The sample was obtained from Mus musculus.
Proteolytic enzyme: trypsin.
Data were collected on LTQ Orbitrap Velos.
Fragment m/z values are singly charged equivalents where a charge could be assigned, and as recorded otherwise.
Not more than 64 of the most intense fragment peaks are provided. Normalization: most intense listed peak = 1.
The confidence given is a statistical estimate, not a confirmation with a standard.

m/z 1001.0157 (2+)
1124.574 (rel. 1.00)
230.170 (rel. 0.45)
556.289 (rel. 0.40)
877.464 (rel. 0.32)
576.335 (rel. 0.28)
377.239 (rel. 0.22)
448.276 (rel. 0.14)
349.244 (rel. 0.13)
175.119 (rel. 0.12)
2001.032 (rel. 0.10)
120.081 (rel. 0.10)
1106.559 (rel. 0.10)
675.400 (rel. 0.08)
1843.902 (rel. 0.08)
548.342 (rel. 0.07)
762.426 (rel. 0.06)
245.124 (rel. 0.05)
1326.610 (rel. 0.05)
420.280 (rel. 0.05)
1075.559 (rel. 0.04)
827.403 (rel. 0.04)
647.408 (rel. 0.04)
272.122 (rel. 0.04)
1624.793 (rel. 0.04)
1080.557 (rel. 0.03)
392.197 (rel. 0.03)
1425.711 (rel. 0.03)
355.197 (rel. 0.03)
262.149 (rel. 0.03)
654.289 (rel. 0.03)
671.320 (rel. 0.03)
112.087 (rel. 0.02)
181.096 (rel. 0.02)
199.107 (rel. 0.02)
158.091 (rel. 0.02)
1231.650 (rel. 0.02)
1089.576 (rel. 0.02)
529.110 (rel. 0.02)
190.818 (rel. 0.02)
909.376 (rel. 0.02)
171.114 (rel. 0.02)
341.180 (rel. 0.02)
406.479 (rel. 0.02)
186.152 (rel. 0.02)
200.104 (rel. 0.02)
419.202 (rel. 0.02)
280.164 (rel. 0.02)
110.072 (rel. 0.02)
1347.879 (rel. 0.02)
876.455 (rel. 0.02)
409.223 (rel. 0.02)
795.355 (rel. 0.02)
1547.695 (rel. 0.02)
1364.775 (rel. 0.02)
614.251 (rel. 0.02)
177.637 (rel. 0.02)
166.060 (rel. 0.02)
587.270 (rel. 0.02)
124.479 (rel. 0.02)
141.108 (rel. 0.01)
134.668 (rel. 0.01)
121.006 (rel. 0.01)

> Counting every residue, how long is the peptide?
The peptide has 16 residues.

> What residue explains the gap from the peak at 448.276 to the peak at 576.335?
Delta = 128.059; match: glutamine (Q) (residue mass 128.059).

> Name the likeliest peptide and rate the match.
{"(tmt)-FAQVSDPTVGVDFFSR": "99%"}

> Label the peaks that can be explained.
1124.574 is y10, 230.170 is cleaved tag, 556.289 is y4, 877.464 is b6, 576.335 is b3, 377.239 is b1, 448.276 is b2, 349.244 is a1, 175.119 is y1, 2001.032 is prec, 120.081 is imm. F, 1106.559 is y10-H2O, 675.400 is b4, 548.342 is a3, 762.426 is b5, 245.124 is y2-NH3, 420.280 is a2, 1075.559 is b8, 827.403 is y7, 647.408 is a4, 1624.793 is y15, 392.197 is y3-NH3, 1425.711 is y13, 355.197 is internal PTVG, 262.149 is y2, 654.289 is y5-NH3, 671.320 is y5, 112.087 is imm. R-NH3, 181.096 is internal PT-H2O, 199.107 is internal PT, 158.091 is y1-NH3, 1231.650 is b10, 171.114 is internal PT-CO, 200.104 is internal AQ, 409.223 is y3

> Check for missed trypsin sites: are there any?
No site was missed.

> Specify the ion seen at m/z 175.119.
The peak at m/z 175.119 is the ion y1, which here means the last residue (R), charge 1+.

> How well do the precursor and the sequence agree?
Expected m/z 1001.0176; deviation -1.9 ppm.